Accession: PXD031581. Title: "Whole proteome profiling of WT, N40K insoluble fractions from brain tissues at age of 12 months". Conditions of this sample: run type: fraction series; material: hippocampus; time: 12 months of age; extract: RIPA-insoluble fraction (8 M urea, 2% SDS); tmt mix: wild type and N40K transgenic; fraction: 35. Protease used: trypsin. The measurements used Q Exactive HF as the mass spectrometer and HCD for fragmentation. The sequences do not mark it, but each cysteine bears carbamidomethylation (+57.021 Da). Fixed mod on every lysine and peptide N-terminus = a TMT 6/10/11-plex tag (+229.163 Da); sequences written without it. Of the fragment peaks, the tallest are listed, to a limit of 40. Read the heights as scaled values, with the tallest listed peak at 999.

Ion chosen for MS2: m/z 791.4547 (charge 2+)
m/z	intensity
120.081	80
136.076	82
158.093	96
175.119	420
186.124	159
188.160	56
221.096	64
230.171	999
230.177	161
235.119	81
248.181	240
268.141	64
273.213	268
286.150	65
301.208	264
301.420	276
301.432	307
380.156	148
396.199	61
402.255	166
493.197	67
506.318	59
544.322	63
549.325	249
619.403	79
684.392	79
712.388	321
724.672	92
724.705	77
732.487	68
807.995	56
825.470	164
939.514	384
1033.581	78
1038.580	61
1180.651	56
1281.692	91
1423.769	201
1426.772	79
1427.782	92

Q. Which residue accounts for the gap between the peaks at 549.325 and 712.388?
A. gap=163.063; residue=tyrosine (Y); residue mass=163.063

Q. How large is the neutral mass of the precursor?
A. By the relation M = (m/z − 1.00728) × 2, M is 1580.895 Da.

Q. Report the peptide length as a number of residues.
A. Residues: 11.

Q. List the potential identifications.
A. ATFYLNVLQQR
Certainty: high, 99%

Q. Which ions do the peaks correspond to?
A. 230.17 tag ion, 175.12 y1, 939.51 b6, 712.39 b4, 273.21 a1, 301.21 b1, 549.33 b3, 402.26 b2, 825.47 b5, 158.09 y1-NH3, 1281.69 y10, 136.08 immonium Y, 120.08 immonium F, 684.39 a4, 1033.58 y8, 286.15 y2-NH3, 544.32 y4, 1038.58 b7, 1180.65 y9

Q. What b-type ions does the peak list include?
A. b1, b2, b3, b4, b5, b6 and b7.

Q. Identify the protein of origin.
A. Coatomer subunit gamma-2 (Copg2, Q9QXK3), residues 528 to 538.